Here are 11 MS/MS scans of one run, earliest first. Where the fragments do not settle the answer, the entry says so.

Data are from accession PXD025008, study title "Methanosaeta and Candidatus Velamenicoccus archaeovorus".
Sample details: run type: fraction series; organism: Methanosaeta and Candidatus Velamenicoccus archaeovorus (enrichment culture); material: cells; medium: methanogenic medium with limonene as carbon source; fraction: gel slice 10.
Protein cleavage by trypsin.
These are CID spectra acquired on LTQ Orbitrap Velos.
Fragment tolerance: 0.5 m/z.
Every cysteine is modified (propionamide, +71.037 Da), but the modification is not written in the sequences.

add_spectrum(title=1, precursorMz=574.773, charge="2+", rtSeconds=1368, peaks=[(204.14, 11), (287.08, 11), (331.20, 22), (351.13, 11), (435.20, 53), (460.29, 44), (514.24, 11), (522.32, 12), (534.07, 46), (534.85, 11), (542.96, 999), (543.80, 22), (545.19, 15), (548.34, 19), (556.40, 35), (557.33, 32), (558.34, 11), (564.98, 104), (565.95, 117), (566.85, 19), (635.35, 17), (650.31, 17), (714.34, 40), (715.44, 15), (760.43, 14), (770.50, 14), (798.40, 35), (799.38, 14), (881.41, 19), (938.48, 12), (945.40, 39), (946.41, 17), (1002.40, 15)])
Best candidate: RYDISYM[Oxidation]GK
Probability correct: 0.90
Alternative assignments: none in contention
Formula: C50H77N13O16S | Calculated mass: 1147.5332 Da | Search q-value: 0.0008
Ion assignments: 204.14 y2, 351.13 y3, 435.20 b3, 565.95 p-H2O++, 635.35 b5, 714.34 y6, 715.44 y6 13C, 798.40 b6, 799.38 b6 13C, 945.40 b7, 946.41 b7 13C, 1002.40 b8

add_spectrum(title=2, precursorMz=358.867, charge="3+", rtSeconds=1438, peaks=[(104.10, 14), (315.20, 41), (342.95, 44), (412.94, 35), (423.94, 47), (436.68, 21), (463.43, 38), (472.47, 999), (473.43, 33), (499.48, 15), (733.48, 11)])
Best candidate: MPLLSEKEK
Probability correct: 0.90
Alternative assignments: none in contention
Formula: C47H83N11O15S | Calculated mass: 1073.5791 Da | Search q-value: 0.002
Ion assignments: 315.20 y8+++, 423.94 y7++, 463.43 y8-H2O++, 472.47 y8++, 733.48 y6

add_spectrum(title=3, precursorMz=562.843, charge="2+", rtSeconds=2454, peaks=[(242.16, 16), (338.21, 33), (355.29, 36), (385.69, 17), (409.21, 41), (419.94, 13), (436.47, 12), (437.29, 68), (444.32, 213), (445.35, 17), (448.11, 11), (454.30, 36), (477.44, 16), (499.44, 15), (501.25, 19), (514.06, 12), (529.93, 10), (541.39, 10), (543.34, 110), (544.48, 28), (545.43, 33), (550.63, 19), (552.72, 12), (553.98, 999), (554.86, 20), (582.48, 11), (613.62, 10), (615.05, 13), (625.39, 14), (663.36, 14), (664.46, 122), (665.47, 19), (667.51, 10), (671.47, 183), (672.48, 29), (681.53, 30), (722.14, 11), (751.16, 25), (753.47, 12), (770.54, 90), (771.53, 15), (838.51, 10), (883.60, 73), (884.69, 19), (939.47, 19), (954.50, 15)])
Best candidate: QLLVQVPTAR
Probability correct: 0.99
Alternative assignments: none in contention
Formula: C50H89N15O14 | Calculated mass: 1123.6713 Da | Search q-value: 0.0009
Ion assignments: 338.21 b3-NH3, 355.29 b3, 437.29 b4-NH3, 444.32 y4, 445.35 y4 13C, 454.30 b4, 543.34 y5, 544.48 y5 13C, 553.98 p-H2O++, 664.46 b6-NH3, 665.47 b6-NH3 13C, 671.47 y6, 672.48 y6 13C, 681.53 b6, 770.54 y7, 771.53 y7 13C, 883.60 y8, 884.69 y8 13C

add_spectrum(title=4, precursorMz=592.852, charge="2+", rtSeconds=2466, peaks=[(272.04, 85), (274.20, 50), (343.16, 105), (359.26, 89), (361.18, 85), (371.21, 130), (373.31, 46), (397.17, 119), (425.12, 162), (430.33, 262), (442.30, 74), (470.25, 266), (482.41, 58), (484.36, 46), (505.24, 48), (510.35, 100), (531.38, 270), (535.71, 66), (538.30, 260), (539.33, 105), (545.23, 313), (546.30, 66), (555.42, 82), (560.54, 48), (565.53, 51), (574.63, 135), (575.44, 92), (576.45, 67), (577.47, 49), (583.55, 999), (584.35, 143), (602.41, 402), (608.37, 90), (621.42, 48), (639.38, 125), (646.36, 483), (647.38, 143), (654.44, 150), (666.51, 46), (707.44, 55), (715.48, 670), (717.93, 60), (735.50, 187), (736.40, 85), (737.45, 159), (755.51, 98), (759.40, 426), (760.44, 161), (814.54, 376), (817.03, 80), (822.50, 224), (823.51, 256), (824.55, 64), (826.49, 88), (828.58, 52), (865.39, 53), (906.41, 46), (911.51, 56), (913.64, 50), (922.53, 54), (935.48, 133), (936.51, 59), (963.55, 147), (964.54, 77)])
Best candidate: VGDVVLATGVVR
Probability correct: 0.99
Alternative assignments: none in contention
Formula: C52H93N15O16 | Calculated mass: 1183.6925 Da | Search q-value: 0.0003
Ion assignments: 272.04 b3, 274.20 y2, 343.16 a4, 371.21 b4, 373.31 y3, 430.33 y4, 442.30 a5, 470.25 b5, 531.38 y5, 555.42 a6, 602.41 y6, 654.44 b7, 715.48 y7, 737.45 b8-H2O, 755.51 b8, 814.54 y8, 911.51 b10, 913.64 y9

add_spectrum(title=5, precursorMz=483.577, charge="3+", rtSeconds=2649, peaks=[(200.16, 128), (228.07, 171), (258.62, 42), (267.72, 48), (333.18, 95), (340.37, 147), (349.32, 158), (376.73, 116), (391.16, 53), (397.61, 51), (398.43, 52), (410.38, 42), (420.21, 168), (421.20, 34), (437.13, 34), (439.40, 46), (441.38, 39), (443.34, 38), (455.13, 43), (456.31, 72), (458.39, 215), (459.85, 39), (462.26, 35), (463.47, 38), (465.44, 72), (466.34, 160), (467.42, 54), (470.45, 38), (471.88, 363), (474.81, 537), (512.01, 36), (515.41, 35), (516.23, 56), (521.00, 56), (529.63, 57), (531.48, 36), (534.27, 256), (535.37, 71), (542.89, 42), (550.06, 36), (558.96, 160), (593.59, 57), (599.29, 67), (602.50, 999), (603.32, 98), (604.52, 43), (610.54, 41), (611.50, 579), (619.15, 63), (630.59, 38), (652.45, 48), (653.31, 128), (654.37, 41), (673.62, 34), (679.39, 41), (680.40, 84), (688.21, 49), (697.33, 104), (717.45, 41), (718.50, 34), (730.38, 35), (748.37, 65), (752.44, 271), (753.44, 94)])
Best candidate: NIYVYVYNSGTR
Probability correct: 0.99
Alternative assignments: none in contention
Formula: C66H97N17O20 | Calculated mass: 1447.7096 Da | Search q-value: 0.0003
Ion assignments: 200.16 a2, 228.07 b2, 333.18 y3, 340.37 y6-H2O++, 349.32 y6++, 376.73 b6++, 391.16 b3, 420.21 y4, 421.20 y4 13C, 458.39 b7++, 516.23 y5-H2O, 534.27 y5, 535.37 y5 13C, 558.96 b9++, 602.50 y10-H2O++, 611.50 y10++, 653.31 b5, 654.37 b5 13C, 697.33 y6, 752.44 b6, 753.44 b6 13C

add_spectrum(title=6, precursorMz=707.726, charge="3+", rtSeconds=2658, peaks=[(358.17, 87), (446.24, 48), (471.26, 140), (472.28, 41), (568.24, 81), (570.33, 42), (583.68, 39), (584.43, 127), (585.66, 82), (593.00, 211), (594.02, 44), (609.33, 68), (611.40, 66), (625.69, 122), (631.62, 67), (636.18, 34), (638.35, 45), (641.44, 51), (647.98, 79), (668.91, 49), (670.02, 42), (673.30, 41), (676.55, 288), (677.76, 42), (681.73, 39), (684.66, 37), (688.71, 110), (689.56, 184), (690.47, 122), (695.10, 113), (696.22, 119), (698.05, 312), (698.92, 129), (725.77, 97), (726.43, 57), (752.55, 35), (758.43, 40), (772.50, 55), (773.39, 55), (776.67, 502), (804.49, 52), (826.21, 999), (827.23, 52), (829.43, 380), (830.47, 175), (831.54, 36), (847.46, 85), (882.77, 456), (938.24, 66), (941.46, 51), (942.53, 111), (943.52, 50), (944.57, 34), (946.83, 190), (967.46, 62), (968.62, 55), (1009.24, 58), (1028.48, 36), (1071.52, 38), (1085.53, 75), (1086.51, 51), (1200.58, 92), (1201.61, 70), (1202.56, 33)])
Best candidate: NDQIVTVGGIHGTIINVKDK
Probability correct: 0.90
Alternative assignments: none in contention
Formula: C92H157N27O30 | Calculated mass: 2120.1590 Da | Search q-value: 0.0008
Ion assignments: 358.17 b3, 471.26 b4, 568.24 b11++, 570.33 b5, 647.98 y12++, 676.55 y13++, 725.77 y14++, 776.67 y15++, 826.21 y16++, 829.43 y7, 830.47 y7 13C, 882.77 y17++, 946.83 y18++

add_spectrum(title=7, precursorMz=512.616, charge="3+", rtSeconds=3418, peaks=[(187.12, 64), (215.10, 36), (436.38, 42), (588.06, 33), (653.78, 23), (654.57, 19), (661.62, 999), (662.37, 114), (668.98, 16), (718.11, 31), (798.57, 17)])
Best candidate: TLFENVKDLSEIK
Probability correct: 0.90
Alternative assignments: none in contention
Formula: C69H114N16O23 | Calculated mass: 1534.8243 Da | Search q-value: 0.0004
Ion assignments: 187.12 a2, 215.10 b2, 588.06 y10++, 661.62 y11++, 718.11 y12++

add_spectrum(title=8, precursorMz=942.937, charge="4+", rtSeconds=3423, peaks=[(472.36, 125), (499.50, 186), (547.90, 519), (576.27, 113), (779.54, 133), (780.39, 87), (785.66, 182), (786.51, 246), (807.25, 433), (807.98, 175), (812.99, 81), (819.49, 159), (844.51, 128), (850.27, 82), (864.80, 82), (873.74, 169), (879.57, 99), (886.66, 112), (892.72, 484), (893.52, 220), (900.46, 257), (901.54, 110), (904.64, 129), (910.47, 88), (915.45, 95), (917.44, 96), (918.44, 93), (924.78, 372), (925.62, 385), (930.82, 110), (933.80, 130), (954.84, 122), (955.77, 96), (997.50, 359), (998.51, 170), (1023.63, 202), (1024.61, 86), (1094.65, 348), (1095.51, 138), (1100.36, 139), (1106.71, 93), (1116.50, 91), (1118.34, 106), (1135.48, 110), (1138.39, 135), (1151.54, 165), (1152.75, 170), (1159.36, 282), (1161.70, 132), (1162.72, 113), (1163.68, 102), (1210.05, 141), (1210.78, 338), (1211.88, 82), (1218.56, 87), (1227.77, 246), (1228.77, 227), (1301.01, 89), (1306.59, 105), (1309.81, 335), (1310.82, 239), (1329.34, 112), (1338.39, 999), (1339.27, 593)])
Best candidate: FM[Oxidation]ELLEEIHGSGRPGEGQGPMGEYGPPPSEDLPSR
Probability correct: 0.65
Alternative assignments: FMELLEEIHGSGRPGEGQGPM[Oxidation]GEYGPPPSEDLPSR (prob. 0.25)
The fragments leave the site open.
Ion assignments (first sequence): 472.36 y4, 499.50 y9++, 547.90 y10++, 779.54 b6, 780.39 b6 13C, 807.25 b14++, 892.72 b25+++, 900.46 y8, 901.54 y8 13C, 924.78 b26+++, 997.50 y9, 998.51 y9 13C, 1094.65 y10, 1095.51 y10 13C, 1151.54 y11, 1306.59 y26++, 1309.81 b24++, 1338.39 b25++

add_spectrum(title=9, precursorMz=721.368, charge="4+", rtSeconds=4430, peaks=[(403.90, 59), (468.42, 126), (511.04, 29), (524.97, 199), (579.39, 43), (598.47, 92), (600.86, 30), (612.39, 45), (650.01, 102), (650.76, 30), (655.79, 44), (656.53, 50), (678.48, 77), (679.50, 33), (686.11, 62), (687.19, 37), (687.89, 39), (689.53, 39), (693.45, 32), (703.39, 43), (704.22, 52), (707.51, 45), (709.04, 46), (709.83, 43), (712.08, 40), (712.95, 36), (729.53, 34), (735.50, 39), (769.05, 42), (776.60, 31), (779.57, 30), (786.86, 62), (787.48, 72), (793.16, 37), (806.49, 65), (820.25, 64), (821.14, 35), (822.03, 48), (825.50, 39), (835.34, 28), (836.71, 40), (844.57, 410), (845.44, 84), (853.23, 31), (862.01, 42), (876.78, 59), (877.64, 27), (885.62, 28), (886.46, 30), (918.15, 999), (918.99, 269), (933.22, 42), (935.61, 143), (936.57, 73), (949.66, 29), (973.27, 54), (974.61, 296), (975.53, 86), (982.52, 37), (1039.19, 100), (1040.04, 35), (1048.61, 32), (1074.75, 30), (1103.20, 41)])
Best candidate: RPLLVVGAELFDDPVM[Oxidation]FDKM[Oxidation]IEMGK
Probability correct: 0.40
Alternative assignments: RPLLVVGAELFDDPVM[Oxidation]FDKMIEM[Oxidation]GK (prob. 0.25); RPLLVVGAELFDDPVMFDKM[Oxidation]IEM[Oxidation]GK (prob. 0.20)
The fragments leave the site open.
Ion assignments (first sequence): 468.42 b9++, 524.97 b10++ or y13+++, 579.39 b5, 598.47 b11++, 650.01 y16+++, 678.48 b6, 679.50 b6 13C, 735.50 b7, 806.49 b8, 844.57 y14++, 918.15 y15++, 935.61 b9, 936.57 b9 13C, 974.61 y16++, 1039.19 y17++, 1048.61 b10

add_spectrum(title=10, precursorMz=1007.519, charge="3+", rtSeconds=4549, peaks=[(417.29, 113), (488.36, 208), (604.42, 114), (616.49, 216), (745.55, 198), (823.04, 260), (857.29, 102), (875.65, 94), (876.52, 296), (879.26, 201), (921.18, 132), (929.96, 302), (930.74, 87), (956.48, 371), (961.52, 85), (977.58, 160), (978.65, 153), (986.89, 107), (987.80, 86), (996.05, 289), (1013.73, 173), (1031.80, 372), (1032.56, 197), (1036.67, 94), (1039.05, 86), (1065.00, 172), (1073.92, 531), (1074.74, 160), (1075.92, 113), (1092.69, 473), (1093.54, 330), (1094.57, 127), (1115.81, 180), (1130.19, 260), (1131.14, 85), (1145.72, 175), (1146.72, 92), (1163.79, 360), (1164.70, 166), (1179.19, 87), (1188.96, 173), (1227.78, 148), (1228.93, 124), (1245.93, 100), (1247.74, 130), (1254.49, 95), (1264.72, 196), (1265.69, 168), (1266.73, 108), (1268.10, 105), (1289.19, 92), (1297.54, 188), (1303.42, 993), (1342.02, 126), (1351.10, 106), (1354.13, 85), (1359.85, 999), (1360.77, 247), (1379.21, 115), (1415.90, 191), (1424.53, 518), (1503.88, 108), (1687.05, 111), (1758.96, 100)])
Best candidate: GIASVSMQTGVPVIFGVITADTMEQAIER
Probability correct: 0.90
Alternative assignments: none in contention
Formula: C131H218N34O43S2 | Calculated mass: 3019.5358 Da | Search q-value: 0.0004
Ion assignments: 417.29 y3, 488.36 y4, 616.49 y5, 745.55 y6, 875.65 b9, 876.52 y7, 879.26 b18++, 929.96 b19++, 956.48 b20-H2O++, 977.58 y8, 1013.73 b21-H2O++ or b11-H2O, 1031.80 b11, 1073.92 y20++, 1092.69 y9, 1093.54 y9 13C, 1145.72 y10-H2O, 1146.72 y10-H2O 13C, 1163.79 y10, 1164.70 y10 13C, 1227.78 b13, 1228.93 b13 13C, 1247.74 y11-NH3, 1264.72 y11, 1265.69 y11 13C, 1297.54 y24++

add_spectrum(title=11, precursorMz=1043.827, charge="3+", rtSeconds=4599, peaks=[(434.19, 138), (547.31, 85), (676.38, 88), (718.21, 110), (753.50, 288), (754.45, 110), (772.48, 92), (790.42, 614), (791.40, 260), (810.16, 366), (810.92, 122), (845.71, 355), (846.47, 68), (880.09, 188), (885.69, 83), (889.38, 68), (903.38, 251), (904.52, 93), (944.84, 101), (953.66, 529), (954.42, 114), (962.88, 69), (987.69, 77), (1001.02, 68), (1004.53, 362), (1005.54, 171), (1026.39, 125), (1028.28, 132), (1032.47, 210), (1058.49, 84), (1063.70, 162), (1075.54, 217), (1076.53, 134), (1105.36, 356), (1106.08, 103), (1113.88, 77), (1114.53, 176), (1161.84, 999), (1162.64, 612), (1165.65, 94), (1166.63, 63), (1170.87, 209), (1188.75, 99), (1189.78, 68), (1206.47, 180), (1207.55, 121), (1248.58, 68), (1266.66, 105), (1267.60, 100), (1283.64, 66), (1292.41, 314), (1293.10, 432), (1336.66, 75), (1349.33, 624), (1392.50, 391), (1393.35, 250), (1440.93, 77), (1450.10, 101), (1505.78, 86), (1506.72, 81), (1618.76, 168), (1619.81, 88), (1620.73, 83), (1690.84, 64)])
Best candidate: MGPGIMNTFTDTPAAIASFMATLNEISDGR
Probability correct: 0.90
Alternative assignments: none in contention
Formula: C134H213N35O45S3 | Calculated mass: 3128.4617 Da | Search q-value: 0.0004
Ion assignments: 434.19 y4, 547.31 y5, 676.38 y6, 753.50 b15++, 790.42 y7, 791.40 y7 13C, 810.16 b16++, 845.71 b17++, 880.09 b18-H2O++, 889.38 b18++, 903.38 y8, 904.52 y8 13C, 953.66 b19-H2O++, 962.88 b19++, 1004.53 y9, 1005.54 y9 13C, 1028.28 b20++, 1032.47 b10-H2O, 1058.49 y10-NH3, 1063.70 b21++, 1075.54 y10, 1076.53 y10 13C, 1105.36 b22-H2O++, 1113.88 b22++, 1161.84 b23-H2O++, 1165.65 b11, 1166.63 b11 13C, 1170.87 b23++, 1248.58 b12-H2O, 1266.66 b12, 1267.60 b12 13C, 1292.41 b25++, 1336.66 y12-NH3, 1392.50 b27++, 1440.93 b28-H2O++, 1450.10 b28++, 1505.78 b15, 1506.72 b15 13C, 1618.76 b16, 1619.81 b16 13C